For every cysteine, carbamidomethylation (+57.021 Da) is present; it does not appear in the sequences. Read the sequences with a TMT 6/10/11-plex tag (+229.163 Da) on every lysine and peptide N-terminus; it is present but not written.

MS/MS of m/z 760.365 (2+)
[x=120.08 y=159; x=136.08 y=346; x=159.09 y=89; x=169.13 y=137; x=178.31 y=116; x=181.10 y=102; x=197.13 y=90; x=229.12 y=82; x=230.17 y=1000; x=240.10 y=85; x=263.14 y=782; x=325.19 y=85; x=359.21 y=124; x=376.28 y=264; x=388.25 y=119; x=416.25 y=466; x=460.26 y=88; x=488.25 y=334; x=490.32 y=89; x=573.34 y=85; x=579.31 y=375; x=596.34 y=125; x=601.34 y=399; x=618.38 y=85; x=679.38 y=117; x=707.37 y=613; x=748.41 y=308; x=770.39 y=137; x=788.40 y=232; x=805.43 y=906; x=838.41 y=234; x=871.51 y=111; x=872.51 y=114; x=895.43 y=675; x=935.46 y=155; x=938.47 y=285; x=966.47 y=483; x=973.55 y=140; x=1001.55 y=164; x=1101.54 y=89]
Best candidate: WYQMGAYQPF
Confidence: 99%
PTMs: only the fixed ones; Formula: C71[13C]4H99N14[15N]O17S; Matched intensity: 55%; Backbone bonds with an ion: 7 of 9; Taxon: Mus musculus; Neutral mass: 1518.715 Da; Residues the ladder does not order: Y7-Q8, P9-F10
Annotation: 120.08 -> immonium F, 136.08 -> immonium Y, 159.09 -> immonium W, 230.17 -> tag ion, 263.14 -> y2, 388.25 -> a1, 416.25 -> b1, 579.31 -> b2, 679.38 -> a3, 707.37 -> b3, 838.41 -> b4, 895.43 -> b5, 938.47 -> a6, 966.47 -> b6

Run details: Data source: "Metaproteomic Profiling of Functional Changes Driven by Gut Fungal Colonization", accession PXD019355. The sample is from Mus musculus. The sample: material: jejunal tissue. The proteins underwent trypsin digestion. How were the spectra acquired? On Orbitrap Fusion Lumos, using HCD.